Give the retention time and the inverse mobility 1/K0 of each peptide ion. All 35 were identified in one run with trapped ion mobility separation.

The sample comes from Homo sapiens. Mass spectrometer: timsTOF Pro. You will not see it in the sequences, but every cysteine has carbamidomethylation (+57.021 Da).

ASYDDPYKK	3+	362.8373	8.9	0.680
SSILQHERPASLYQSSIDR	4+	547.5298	18.8	0.879
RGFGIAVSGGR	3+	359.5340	15.7	0.722
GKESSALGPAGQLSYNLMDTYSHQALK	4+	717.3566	31.8	0.945
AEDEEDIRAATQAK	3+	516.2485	12.1	0.807
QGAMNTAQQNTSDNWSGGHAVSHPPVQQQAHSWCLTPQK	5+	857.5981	19.8	1.026
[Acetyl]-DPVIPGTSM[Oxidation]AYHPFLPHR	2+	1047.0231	34.3	1.206
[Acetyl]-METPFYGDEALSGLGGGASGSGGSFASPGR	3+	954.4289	41.8	1.202
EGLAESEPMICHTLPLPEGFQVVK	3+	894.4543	37.0	0.958
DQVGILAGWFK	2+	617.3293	41.7	0.913
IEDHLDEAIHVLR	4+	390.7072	23.9	0.747
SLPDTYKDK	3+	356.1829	9.5	0.706
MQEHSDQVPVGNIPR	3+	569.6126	16.4	0.795
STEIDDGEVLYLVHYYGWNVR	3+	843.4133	42.2	1.028
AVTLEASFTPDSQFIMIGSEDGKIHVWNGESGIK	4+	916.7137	37.7	1.079
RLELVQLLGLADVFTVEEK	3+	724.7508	42.8	0.996
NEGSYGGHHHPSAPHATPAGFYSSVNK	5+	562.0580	12.9	0.854
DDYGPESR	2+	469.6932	8.8	0.775
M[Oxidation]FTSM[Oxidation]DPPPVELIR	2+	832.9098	29.0	1.025
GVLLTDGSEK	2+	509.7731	15.7	0.821
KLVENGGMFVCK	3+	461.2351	17.6	0.736
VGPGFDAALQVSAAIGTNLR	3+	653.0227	40.8	0.917
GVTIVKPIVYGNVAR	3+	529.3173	23.4	0.837
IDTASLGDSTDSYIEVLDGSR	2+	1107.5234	35.5	1.177
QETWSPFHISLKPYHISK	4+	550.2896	28.3	0.828
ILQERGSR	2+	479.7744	22.4	0.803
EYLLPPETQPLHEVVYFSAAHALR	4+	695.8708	37.2	0.962
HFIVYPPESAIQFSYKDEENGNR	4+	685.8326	28.3	0.917
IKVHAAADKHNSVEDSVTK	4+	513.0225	8.1	0.791
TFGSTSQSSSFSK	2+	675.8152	13.3	0.929
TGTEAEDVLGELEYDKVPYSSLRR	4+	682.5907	31.8	0.914
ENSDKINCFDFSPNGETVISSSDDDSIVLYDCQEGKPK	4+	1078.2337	31.3	1.103
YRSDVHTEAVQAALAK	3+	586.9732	15.5	0.827
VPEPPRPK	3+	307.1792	9.0	0.681
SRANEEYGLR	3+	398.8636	9.8	0.713